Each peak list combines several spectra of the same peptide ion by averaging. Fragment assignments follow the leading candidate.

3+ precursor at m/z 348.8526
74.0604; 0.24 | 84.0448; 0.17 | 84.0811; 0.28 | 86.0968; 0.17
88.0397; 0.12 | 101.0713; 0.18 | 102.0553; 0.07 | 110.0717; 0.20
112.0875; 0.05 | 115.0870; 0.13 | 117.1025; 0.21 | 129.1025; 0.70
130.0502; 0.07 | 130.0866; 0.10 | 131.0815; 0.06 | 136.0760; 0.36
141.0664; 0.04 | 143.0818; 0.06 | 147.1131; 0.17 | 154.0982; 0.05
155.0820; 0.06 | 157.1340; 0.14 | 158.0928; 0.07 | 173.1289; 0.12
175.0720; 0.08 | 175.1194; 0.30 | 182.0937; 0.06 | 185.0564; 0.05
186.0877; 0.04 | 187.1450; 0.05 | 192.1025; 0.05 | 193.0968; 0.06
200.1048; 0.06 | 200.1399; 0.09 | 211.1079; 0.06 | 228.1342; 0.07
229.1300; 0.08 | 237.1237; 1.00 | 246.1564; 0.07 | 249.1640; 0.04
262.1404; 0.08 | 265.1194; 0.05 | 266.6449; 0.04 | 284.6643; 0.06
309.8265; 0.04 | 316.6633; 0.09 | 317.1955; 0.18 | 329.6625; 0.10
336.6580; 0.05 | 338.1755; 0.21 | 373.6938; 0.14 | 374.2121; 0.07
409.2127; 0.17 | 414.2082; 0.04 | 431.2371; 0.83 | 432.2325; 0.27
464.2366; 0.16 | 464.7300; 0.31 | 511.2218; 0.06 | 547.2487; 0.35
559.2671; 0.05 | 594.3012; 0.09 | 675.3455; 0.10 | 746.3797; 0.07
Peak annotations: {"175.1194": "y1", "246.1564": "y2", "317.1955": "y3", "547.2487": "y5", "675.3455": "y6", "338.1755": "y6^2", "746.3797": "y7", "373.6938": "y7^2", "409.2127": "y8^2", "228.1342": "b2", "158.0928": "y1-NH3", "229.1300": "y2-NH3", "414.2082": "y4-H2O", "265.1194": "y5-H2O^2", "329.6625": "y6-NH3^2", "464.2366": "y9-H2O^2", "464.7300": "y9-NH3^2", "211.1079": "b2-NH3", "200.1399": "a2", "84.0448": "Q-NH3 immonium", "84.0811": "K-NH3 immonium", "88.0397": "D immonium", "101.0713": "Q immonium", "112.0875": "R-NH3 immonium"}
What it could be:
1. VQAAKDDAAR - confident
Mods: none

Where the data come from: Species of origin: Escherichia coli. The technique used to fragment the peptides was HCD.